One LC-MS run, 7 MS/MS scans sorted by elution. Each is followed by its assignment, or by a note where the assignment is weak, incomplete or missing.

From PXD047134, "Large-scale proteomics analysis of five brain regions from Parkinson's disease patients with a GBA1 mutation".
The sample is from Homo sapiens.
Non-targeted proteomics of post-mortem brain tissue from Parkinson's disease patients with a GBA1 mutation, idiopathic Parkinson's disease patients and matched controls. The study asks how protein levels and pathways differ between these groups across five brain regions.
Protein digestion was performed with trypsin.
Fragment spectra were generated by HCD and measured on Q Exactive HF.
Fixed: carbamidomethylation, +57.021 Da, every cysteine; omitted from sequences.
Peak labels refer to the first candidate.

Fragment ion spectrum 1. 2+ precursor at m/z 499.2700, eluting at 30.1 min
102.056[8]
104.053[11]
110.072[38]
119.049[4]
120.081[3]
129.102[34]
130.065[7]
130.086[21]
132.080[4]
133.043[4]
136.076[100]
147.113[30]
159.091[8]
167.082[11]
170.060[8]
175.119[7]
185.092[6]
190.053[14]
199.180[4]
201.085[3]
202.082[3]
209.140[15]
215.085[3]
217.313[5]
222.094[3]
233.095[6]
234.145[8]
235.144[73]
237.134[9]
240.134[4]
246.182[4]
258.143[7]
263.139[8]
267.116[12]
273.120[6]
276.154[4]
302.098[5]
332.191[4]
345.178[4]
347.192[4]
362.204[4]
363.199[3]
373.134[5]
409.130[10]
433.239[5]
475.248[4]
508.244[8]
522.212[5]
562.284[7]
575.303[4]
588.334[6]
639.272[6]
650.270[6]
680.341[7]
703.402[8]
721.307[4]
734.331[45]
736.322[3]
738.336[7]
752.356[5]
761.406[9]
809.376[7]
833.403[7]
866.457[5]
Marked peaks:
147.11 → y1
246.18 → y2
761.41 → y7
237.13 → b2
639.27 → b6
752.36 → b7
129.10 → y1-H2O
130.09 → y1-NH3
209.14 → a2
102.06 → immonium E
110.07 → immonium H
Best match: HVSGEEIVK - 0.99

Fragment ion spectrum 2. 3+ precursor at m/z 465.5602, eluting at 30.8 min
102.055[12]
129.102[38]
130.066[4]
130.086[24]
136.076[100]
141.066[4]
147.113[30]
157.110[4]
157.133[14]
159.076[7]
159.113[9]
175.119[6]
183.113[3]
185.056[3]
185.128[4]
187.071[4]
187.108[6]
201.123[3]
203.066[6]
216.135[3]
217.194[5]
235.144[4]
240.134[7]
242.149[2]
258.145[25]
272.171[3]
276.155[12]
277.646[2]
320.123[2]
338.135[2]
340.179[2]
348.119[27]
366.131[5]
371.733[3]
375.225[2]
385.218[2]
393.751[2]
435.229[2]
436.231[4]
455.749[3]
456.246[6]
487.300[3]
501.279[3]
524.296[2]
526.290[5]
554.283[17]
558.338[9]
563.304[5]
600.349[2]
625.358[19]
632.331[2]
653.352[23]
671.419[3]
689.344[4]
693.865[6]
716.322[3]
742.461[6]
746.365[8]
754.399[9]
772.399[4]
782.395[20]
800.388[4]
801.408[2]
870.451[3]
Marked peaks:
175.12 → y1
436.23 → y3
340.18 → y5++
385.22 → b3
716.32 → b6
157.11 → y1-H2O
102.06 → immonium E
Best match: RLDESDDKNFR - 0.90

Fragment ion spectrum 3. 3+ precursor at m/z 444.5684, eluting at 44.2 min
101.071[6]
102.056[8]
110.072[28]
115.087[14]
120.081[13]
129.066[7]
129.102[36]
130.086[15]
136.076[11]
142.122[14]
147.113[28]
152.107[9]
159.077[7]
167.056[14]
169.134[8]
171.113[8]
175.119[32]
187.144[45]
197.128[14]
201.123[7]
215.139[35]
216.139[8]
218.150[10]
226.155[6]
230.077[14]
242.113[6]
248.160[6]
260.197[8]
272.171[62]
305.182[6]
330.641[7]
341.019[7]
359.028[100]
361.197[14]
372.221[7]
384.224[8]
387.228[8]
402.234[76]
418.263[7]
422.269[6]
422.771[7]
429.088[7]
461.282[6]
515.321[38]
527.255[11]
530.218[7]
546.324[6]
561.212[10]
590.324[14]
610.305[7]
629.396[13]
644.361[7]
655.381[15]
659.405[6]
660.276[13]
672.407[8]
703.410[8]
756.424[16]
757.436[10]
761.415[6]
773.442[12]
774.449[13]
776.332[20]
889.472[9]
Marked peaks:
175.12 → y1
461.28 → y4
590.32 → y5
703.41 → y6
774.45 → y7
889.47 → y8
171.11 → b2
102.06 → immonium E
Best match: LGNSADALESAKR - 0.90

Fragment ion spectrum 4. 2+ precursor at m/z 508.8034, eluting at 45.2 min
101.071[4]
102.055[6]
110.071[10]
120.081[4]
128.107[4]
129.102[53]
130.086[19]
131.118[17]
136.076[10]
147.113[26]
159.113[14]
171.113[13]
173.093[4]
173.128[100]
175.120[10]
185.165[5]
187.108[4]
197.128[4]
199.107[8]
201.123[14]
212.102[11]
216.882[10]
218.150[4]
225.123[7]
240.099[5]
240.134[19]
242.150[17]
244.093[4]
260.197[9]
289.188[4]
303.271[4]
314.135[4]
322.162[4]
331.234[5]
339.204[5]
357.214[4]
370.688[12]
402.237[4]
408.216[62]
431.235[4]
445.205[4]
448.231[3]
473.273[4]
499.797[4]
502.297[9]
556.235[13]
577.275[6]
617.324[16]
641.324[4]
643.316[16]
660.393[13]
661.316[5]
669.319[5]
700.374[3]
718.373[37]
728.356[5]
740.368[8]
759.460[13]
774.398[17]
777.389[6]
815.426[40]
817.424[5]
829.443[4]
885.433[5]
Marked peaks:
147.11 → y1
260.20 → y2
331.23 → y3
660.39 → y6
759.46 → y7
357.21 → b3
129.10 → y1-H2O
130.09 → y1-NH3
240.13 → b2-H2O
339.20 → b3-H2O
102.06 → a1
499.80 → precursor-H2O++
Best match: EKVTEVALK - 0.99

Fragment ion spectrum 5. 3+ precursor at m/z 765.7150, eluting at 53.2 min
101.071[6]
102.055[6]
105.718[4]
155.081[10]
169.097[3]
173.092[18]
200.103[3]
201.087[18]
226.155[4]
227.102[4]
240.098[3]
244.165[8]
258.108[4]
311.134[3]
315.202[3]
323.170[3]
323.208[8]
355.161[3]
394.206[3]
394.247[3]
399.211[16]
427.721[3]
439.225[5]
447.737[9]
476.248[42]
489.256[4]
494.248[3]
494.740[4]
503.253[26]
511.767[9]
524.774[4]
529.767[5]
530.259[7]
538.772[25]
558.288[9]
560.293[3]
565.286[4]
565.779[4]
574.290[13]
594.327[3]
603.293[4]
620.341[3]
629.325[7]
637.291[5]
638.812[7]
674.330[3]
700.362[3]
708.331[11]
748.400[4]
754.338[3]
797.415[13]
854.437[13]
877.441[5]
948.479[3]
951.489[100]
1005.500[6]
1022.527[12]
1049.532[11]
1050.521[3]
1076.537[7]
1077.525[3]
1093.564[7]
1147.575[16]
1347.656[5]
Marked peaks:
948.48 → y7
1147.58 → y9
574.29 → y9++
638.81 → b11++
1347.66 → b12
674.33 → b12++
565.29 → y9-H2O++
708.33 → y11-NH3++
355.16 → b4-NH3
565.78 → b10-H2O++
101.07 → immonium Q
102.06 → immonium E
Best match: GSNLYSQLERQAWGSWEKR - 0.40

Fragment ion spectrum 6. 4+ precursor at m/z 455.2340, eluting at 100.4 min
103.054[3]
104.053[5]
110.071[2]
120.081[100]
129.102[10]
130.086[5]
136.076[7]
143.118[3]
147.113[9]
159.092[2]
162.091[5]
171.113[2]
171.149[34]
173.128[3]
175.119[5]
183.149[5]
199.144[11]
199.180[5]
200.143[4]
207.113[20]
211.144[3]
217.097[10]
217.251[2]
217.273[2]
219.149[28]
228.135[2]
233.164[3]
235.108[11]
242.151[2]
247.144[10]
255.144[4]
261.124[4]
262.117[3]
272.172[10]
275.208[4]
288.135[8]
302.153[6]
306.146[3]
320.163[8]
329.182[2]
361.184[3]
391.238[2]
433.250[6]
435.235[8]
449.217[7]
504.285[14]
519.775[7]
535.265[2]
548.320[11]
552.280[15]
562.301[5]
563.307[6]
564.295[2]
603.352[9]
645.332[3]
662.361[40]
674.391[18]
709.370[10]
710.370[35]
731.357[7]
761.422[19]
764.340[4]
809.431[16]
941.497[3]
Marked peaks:
147.11 → y1
275.21 → y2
731.36 → y6
941.50 → y8
519.78 → y9++
552.28 → b4
129.10 → y1-H2O
130.09 → y1-NH3
104.05 → immonium M
136.08 → immonium Y
Best match: KYPYPMPPLPDEDKK - 0.90
Further peaks fit a co-eluting peptide: VFNLYPR/2 at m/z 454.75, with y1 175.12, b2 247.14, y2 272.17, b3 361.18, y3 435.24, y4 548.32, y5 662.36, y6 809.43

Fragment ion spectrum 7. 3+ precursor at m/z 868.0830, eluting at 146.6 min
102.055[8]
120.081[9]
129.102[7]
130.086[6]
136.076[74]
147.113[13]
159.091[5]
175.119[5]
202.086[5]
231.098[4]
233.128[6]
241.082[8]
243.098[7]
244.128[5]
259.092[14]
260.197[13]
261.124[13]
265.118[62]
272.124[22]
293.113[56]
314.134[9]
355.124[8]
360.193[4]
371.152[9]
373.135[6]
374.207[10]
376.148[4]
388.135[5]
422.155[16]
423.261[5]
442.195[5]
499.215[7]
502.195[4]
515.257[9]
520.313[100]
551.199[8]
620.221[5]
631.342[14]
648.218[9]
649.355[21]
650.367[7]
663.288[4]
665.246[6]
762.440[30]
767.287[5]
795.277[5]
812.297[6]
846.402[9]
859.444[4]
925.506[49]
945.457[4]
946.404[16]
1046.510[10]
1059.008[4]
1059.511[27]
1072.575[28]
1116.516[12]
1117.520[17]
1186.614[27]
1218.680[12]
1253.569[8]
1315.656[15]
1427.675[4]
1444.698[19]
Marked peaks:
175.12 → y1
663.29 → y5
946.40 → y8
1116.52 → y10
1253.57 → y11
1059.01 → y18++
272.12 → b3
244.13 → a3
102.06 → immonium E
136.08 → immonium Y
1117.52 → y10 isotope
Best match: GDVVDPYVYVEIHGIPADCAEQR - 0.90
Further peaks fit a co-eluting peptide: YEEENFYLEPYLK/2 at m/z 868.91, with y1 147.11, y2 260.20, b2 293.11, b3 422.16, y3 423.26, y4 520.31, b4 551.20, y5 649.36, b5 665.25, y6 762.44, y7 925.51, y8 1072.58, y9 1186.61, y10 1315.66, y11 1444.70